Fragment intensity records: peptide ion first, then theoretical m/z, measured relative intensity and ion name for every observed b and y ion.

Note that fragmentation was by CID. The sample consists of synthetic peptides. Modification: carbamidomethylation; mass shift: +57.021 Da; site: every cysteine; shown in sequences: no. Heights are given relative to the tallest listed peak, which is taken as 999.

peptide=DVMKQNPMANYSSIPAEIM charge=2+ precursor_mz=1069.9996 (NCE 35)
346.143	2	b3+
392.185	8	y3+
463.222	3	y4+
474.238	4	b4+
508.239	2	b9++
560.275	843	y5+
565.260	3	b10++
602.297	15	b5+
646.792	4	b11++
673.359	57	y6+
690.308	1	b12++
716.340	61	b6+
733.824	4	b13++
760.391	16	y7+
790.366	15	b14++
813.392	7	b7+
838.892	7	b15++
847.423	41	y8+
874.411	9	b16++
938.932	123	b17++
944.433	48	b8+
962.952	12	y17++
995.474	243	b18++
1010.486	42	y9+
1012.486	12	y18++
1015.470	90	b9+
1124.529	48	y10+
1129.513	43	b10+
1195.566	29	y11+
1292.576	75	b11+
1326.607	5	y12+
1379.608	53	b12+
1423.660	82	y13+
1466.640	51	b13+
1537.703	13	y14+
1579.724	999	b14+
1665.761	5	y15+
1676.777	1	b15+
1747.814	13	b16+
1793.856	1	y16+
1876.857	5	b17+

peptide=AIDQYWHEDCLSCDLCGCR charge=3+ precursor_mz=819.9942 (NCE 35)
300.155	9	b3+
333.147	9	y5++
335.150	76	y2+
392.171	516	y3+
428.214	39	b4+
470.675	144	y7++
514.191	239	y8++
522.233	8	b8++
552.202	999	y4+
570.733	90	y9++
579.746	18	b9++
591.277	83	b5+
650.749	117	y10++
659.761	330	b10++
665.286	357	y5+
708.262	51	y11++
716.304	262	b11++
759.820	439	b12++
777.357	98	b6+
780.313	555	y6+
839.835	61	b13++
841.313	114	y13++
897.348	531	b14++
914.416	29	b7+
934.353	166	y14++
940.343	711	y7+
953.890	541	b15++
1015.884	66	y15++
1027.375	816	y8+
1033.906	563	b16++
1043.458	25	b8+
1062.416	54	b17++
1079.914	121	y16++
1137.427	410	y17++
1140.459	70	y9+
1142.432	245	b18++
1158.485	150	b9+
1300.490	11	y10+
1318.516	128	b10+
1431.600	187	b11+
1518.632	77	b12+
1678.662	3	b13+
1793.689	9	b14+
1906.773	6	b15+

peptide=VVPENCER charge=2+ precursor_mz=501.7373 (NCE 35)
175.119	1	y1+
199.144	35	b2+
289.621	1	y4++
296.197	1	b3+
304.162	1	y2+
354.142	1	y5++
402.669	999	y6++
425.239	1	b4+
452.203	4	y7++
464.192	1	y3+
539.282	1	b5+
578.235	2	y4+
699.313	1	b6+
707.278	1	y5+
804.331	150	y6+
828.356	1	b7+
903.399	1	y7+

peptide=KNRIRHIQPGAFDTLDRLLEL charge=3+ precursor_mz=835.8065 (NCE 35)
243.145	21	b2+
261.145	5	y2+
322.211	2	y5++
334.719	34	b5++
374.229	19	y3+
399.246	44	b3+
403.249	37	b6++
436.266	24	y7++
459.791	66	b7++
487.313	15	y4+
512.330	51	b4+
523.820	187	b8++
544.303	21	y9++
572.346	24	b9++
600.857	49	b10++
636.376	81	b11++
643.414	617	y5+
653.356	43	y11++
668.431	205	b5+
681.867	13	y12++
709.910	69	b12++
730.393	75	y13++
758.441	306	y6+
767.423	990	b13++
794.422	38	y14++
805.490	38	b6+
871.525	62	y7+
874.489	93	b15++
918.574	28	b7+
919.494	107	y16++
932.003	999	b16++
972.572	800	y8+
997.545	54	y17++
1010.053	22	b17++
1046.633	36	b8+
1054.087	127	y18++
1066.595	33	b18++
1087.599	112	y9+
1123.137	31	b19++
1132.137	46	y19++
1143.686	8	b9+
1187.659	35	b20++
1200.707	22	b10+
1234.668	82	y10+
1271.744	7	b11+
1305.705	34	y11+
1362.726	39	y12+
1459.779	263	y13+
1587.838	7	y14+
1700.922	14	y15+
1837.981	10	y16+

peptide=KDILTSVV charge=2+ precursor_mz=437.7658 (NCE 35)
217.155	40	y2+
244.129	3	b2+
286.176	4	b5++
304.187	153	y3+
357.213	33	b3+
379.226	323	b7++
405.234	127	y4+
470.297	147	b4+
518.318	37	y5+
571.345	254	b5+
631.403	6	y6+
658.377	98	b6+
746.429	3	y7+
757.445	999	b7+

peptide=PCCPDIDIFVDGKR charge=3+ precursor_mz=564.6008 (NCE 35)
175.119	33	y1+
180.621	9	y3++
238.135	10	y4++
258.091	169	b2+
287.669	55	y5++
303.214	15	y2+
360.235	353	y3+
361.203	303	y6++
417.745	558	y7++
418.121	558	b3+
475.259	636	y8++
475.262	636	y4+
515.174	12	b4+
531.801	137	y9++
574.331	579	y5+
589.314	43	y10++
630.201	286	b5+
637.841	466	y11++
717.856	999	y12++
721.399	754	y6+
743.285	117	b6+
759.342	8	b13++
797.871	350	y13++
834.483	115	y7+
858.312	781	b7+
949.510	95	y8+
971.396	290	b8+
1062.594	25	y9+
1118.464	74	b9+
1177.621	8	y10+
1217.533	7	b10+
1274.674	26	y11+
1332.560	9	b11+
1389.581	3	b12+

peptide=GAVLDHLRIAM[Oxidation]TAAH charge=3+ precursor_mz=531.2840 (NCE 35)
156.077	54	y1+
200.103	12	y4++
227.114	34	y2+
228.134	97	b3+
273.621	3	y5++
297.156	6	b6++
298.151	6	y3+
309.139	2	y6++
341.218	23	b4+
353.698	2	b7++
365.681	3	y7++
399.199	17	y4+
431.748	108	b8++
443.732	110	y8++
488.290	13	b9++
500.274	153	y9++
523.809	36	b10++
546.234	28	y5+
568.803	321	y10++
593.304	33	b6+
597.327	39	b11++
617.271	75	y6+
626.317	676	y11++
647.850	42	b12++
682.859	999	y12++
683.369	999	b13++
706.388	60	b7+
718.888	492	b14++
730.355	42	y7+
732.393	357	y13++
767.912	8	y14++
862.489	7	b8+
886.456	3	y8+
975.573	2	b9+
999.540	3	y9+
1046.611	5	b10+
1251.626	1	y11+

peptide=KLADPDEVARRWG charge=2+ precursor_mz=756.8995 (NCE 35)
242.186	2	b2+
262.119	3	y2+
313.223	8	b3+
372.717	41	y6++
385.190	4	b7++
418.220	24	y3+
428.250	197	b4+
434.724	1	b8++
437.238	187	y7++
470.243	3	b9++
494.752	8	y8++
525.303	7	b5+
543.278	999	y9++
548.293	5	b10++
574.321	3	y4+
600.791	28	y10++
626.344	45	b11++
636.310	29	y11++
640.330	143	b6+
645.358	6	y5+
692.852	55	y12++
719.383	27	b12++
744.426	30	y6+
769.373	11	b7+
868.441	3	b8+
873.469	159	y7+
939.478	3	b9+
988.496	3	y8+
1085.549	210	y9+
1095.579	8	b10+
1200.576	3	y10+
1251.680	2	b11+
1271.613	3	y11+
1384.697	6	y12+

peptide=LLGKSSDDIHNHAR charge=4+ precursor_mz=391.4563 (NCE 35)
123.582	1	y2++
128.410	4	y3+++
166.424	7	y4+++
175.119	45	y1+
192.111	12	y3++
206.650	7	b4++
212.110	4	y5+++
227.175	999	b2+
246.156	46	y2+
249.133	66	y4++
249.805	91	y6+++
250.166	91	b5++
284.197	12	b3+
293.682	25	b6++
326.490	26	y8+++
351.195	39	b7++
355.500	20	y9+++
356.189	85	b10+++
383.215	322	y3+
384.511	20	y10+++
394.203	5	b11+++
408.709	173	b8++
412.292	58	b4+
427.209	104	y11+++
431.718	268	y7++
463.569	51	b13+++
465.251	22	b9++
489.231	161	y8++
497.258	147	y4+
499.324	16	b5+
532.747	150	y9++
533.780	112	b10++
576.263	831	y10++
586.356	13	b6+
634.317	21	y5+
640.311	12	y11++
659.331	5	b12++
668.821	22	y12++
694.849	1	b13++
701.383	15	b7+
725.363	1	y13++
747.401	4	y6+
816.410	32	b8+
862.428	1	y7+
929.494	7	b9+
977.455	2	y8+

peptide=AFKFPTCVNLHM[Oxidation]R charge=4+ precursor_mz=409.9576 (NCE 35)
174.108	1	b3++
175.119	2	y1+
191.437	206	y4+++
219.113	101	b2+
229.452	1	y5+++
230.110	5	y3++
247.642	2	b4++
262.474	1	y6+++
286.652	2	y4++
296.168	5	b5++
315.818	21	y7+++
322.154	9	y2+
343.674	11	y5++
346.692	38	b6++
349.501	1	y8+++
381.851	40	y9+++
393.208	38	y6++
426.707	3	b7++
430.874	27	y10+++
439.225	1	b11+++
459.213	17	y3+
473.573	999	y11+++
494.276	10	b4+
522.595	400	y12+++
572.273	41	y9++
572.297	41	y4+
589.805	1	b10++
591.329	3	b5+
645.808	71	y10++
686.340	3	y5+
692.377	3	b6+
785.409	1	y6+
852.407	1	b7+
945.439	1	y7+
1065.519	1	b9+

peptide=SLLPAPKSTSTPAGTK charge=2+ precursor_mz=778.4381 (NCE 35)
248.160	5	y2+
305.182	20	y3+
314.207	32	b3+
376.219	9	y4+
411.260	16	b4+
425.219	2	y9++
448.266	3	b9++
473.272	92	y5+
482.297	24	b5+
489.267	18	y10++
537.793	441	y11++
542.306	6	b11++
573.312	39	y12++
574.320	34	y6+
579.350	4	b6+
621.838	999	y13++
626.351	9	b13++
654.862	8	b14++
661.352	27	y7+
678.380	245	y14++
705.385	18	b15++
707.445	6	b7+
762.399	54	y8+
794.477	7	b8+
849.431	173	y9+
895.525	7	b9+
977.526	24	y10+
982.557	9	b10+
1074.579	351	y11+
1083.604	52	b11+
1145.616	66	y12+
1180.657	3	b12+
1242.669	408	y13+
1251.694	17	b13+
1308.716	13	b14+
1355.753	10	y14+
1409.763	18	b15+

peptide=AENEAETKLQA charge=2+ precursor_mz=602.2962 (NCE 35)
201.087	47	b2+
218.114	46	y2+
315.130	49	b3+
331.198	39	y3+
345.195	1	y6++
380.714	1	y7++
437.201	27	b8++
444.173	87	b4+
445.235	18	y8++
459.293	89	y4+
493.743	155	b9++
502.256	174	y9++
515.210	75	b5+
557.772	999	b10++
560.340	144	y5+
566.778	16	y10++
644.252	82	b6+
689.383	162	y6+
745.300	63	b7+
760.420	156	y7+
873.395	133	b8+
889.463	26	y8+
986.479	251	b9+
1003.505	39	y9+
1114.537	3	b10+

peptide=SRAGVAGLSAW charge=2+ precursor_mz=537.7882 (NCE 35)
205.097	480	y1+
236.137	1	b5++
244.140	34	b2+
276.134	179	y2+
300.167	2	b7++
315.178	9	b3+
356.709	15	b8++
363.166	165	y3+
372.199	11	b4+
400.225	48	b9++
435.743	116	b10++
471.267	185	b5+
476.250	30	y4+
494.272	2	y10++
542.305	24	b6+
599.326	47	b7+
604.309	117	y6+
703.377	9	y7+
712.410	557	b8+
760.399	6	y8+
799.442	283	b9+
831.436	58	y9+
870.479	999	b10+

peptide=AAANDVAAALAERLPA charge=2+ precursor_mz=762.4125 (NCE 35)
214.119	1	b3+
300.192	13	y3+
328.162	4	b4+
443.188	9	b5+
456.269	13	y9++
456.293	13	y4+
541.322	12	y11++
542.257	26	b6+
585.336	22	y5+
612.820	78	b13++
613.294	78	b7+
656.373	92	y6+
669.362	37	b14++
684.331	43	b8+
691.375	17	y14++
717.889	999	b15++
755.368	1	b9+
769.457	75	y7+
840.494	69	y8+
868.452	43	b10+
911.531	67	y9+
939.489	15	b11+
982.568	77	y10+
1068.532	12	b12+
1081.636	13	y11+
1196.663	9	y12+
1224.633	13	b13+
1310.706	2	y13+
1337.717	81	b14+
1381.743	1	y14+
1434.770	1	b15+